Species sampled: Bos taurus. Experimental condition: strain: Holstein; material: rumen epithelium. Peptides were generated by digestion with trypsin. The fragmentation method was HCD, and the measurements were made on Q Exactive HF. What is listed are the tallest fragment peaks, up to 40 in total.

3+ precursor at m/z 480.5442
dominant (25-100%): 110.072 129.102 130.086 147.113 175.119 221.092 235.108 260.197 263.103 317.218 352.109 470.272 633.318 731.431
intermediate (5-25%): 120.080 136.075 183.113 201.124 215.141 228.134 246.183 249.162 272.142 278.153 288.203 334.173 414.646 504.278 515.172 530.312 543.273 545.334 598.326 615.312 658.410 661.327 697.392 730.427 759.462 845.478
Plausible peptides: {"C(pyrocam)AHYIDGPHC(cam)VK": "40%"}
Identified fragments: 110.072 [H immonium] | 129.102 [y1-H2O] | 130.086 [y1-NH3] | 136.075 [Y immonium] | 147.113 [y1] | 246.183 [y2] | 272.142 [y4++] | 352.109 [b3] | 515.172 [b4] | 543.273 [y4]